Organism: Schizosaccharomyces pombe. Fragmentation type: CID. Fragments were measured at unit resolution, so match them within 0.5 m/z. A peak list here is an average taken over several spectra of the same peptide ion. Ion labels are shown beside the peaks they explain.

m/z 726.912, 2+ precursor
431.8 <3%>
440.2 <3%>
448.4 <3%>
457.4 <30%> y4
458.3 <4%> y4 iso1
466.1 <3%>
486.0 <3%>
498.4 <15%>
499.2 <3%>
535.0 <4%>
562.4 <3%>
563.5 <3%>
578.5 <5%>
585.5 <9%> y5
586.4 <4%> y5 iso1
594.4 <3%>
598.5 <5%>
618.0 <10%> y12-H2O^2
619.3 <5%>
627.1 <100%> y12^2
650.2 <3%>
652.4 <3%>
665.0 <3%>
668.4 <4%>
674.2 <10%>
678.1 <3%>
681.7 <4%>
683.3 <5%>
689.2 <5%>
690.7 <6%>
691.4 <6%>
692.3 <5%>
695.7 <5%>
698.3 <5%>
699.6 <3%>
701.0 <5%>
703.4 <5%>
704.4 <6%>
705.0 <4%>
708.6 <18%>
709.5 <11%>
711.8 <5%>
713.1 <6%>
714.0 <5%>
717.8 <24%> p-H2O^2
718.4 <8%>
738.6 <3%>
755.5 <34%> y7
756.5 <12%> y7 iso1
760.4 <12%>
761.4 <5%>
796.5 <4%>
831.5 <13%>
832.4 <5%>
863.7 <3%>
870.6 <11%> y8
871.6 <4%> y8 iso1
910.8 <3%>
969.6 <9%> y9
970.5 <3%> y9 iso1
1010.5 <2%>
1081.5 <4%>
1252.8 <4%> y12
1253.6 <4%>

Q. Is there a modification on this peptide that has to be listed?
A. Nope.

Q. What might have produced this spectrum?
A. SIPSVVDGLKPGQR, 0.99

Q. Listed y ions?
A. y4, y5, y7, y8, y9 and y12.